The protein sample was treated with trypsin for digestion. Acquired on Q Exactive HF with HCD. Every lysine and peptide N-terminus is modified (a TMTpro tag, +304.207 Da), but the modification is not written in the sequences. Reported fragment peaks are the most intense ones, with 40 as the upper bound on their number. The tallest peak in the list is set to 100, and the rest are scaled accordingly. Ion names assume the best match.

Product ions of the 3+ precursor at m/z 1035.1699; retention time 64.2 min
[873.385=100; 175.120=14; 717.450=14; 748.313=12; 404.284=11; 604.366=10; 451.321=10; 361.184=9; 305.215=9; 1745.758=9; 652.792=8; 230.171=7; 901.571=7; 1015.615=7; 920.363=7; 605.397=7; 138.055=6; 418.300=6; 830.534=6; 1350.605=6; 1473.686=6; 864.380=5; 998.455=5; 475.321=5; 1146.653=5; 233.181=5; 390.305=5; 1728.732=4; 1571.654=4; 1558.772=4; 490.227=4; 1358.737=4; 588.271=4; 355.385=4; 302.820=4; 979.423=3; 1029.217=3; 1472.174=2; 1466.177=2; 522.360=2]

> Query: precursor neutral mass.
From (m/z − 1.00728) × 3 we get 3102.488 Da.

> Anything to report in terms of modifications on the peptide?
None.

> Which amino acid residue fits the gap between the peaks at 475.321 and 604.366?
The spacing of 129.045 matches glutamate (E), whose residue mass is 129.043.

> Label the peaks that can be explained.
175.120 is y1, 361.184 is y3, 490.227 is y4, 748.313 is y6, 920.363 is y8, 588.271 is y10++, 652.792 is y11++, 1745.758 is y15, 873.385 is y15++, 979.423 is y17++, 1350.605 is y24++, 404.284 is b1, 475.321 is b2, 604.366 is b3, 717.450 is b4, 830.534 is b5, 901.571 is b6, 1015.615 is b7, 1146.653 is b8, 1358.737 is b10, 1728.732 is y15-NH3, 864.380 is y15-H2O++, 305.215 is whole tag

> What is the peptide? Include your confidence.
#1 VAELLANMPDPTQDEVRGDEEEGER: 99%

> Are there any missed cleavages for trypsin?
Yes, 1; the enzyme did not cut after R17.

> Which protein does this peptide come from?
Ryanodine receptor 2 (Ryr2, E9Q401), residues 4326 to 4350.

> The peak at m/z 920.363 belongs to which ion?
The identity of the m/z 920.363 peak is y8: the last 8 residues (GDEEEGER), charge 1+.

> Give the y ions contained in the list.
y1, y3, y4, y6, y8, y10, y11, y15, y17 and y24.